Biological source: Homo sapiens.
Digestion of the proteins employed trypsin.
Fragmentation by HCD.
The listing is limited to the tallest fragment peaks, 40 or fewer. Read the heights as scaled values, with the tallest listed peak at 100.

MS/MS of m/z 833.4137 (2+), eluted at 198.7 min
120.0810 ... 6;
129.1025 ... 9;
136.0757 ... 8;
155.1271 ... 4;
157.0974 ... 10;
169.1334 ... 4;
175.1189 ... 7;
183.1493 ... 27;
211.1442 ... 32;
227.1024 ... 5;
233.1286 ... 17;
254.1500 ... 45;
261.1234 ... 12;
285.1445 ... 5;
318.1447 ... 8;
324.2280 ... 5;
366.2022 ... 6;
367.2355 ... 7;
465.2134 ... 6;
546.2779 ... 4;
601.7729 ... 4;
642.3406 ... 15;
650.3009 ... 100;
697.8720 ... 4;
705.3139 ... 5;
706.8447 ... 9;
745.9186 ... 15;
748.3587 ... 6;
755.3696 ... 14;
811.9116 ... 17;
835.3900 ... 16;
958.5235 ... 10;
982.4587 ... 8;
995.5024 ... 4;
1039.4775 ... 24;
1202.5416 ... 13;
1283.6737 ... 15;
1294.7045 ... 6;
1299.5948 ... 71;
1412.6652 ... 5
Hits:
  (+43.01)-LPLPYGFSAMQGWR (high)
Mass error: -0.3 ppm | Share of listed intensity explained: 79% | Bonds covered: 10 of 13 | Protein: Protein phosphatase 1G (PPM1G, O15355) | Species: Homo sapiens | Neutral mass: 1664.813 Da | Order not shown by the fragments: A9-M10, Q11-W13
Labelled peaks:
120.0810 ... 6 [imm(F)];
129.1025 ... 9 [a1];
136.0757 ... 8 [imm(Y)];
155.1271 ... 4 [?];
157.0974 ... 10 [b1];
169.1334 ... 4 [?];
175.1189 ... 7 [y1];
183.1493 ... 27 [int(PL-CO)];
211.1442 ... 32 [int(PL)];
227.1024 ... 5 [?];
233.1286 ... 17 [int(PY-CO)];
254.1500 ... 45 [b2];
261.1234 ... 12 [int(PY)];
285.1445 ... 5 [?];
318.1447 ... 8 [int(PYG)];
324.2280 ... 5 [?];
366.2022 ... 6 [?];
367.2355 ... 7 [b3];
465.2134 ... 6 [int(PYGF)];
546.2779 ... 4 [y4];
601.7729 ... 4 [y10++];
642.3406 ... 15 [?];
650.3009 ... 100 [y11++];
697.8720 ... 4 [?];
705.3139 ... 5 [?];
706.8447 ... 9 [y12++];
745.9186 ... 15 [?];
748.3587 ... 6 [y6];
755.3696 ... 14 [y13++];
811.9116 ... 17 [?];
835.3900 ... 16 [y7];
958.5235 ... 10 [?];
982.4587 ... 8 [y8];
995.5024 ... 4 [?];
1039.4775 ... 24 [y9];
1202.5416 ... 13 [y10];
1283.6737 ... 15 [?];
1294.7045 ... 6 [?];
1299.5948 ... 71 [y11];
1412.6652 ... 5 [?]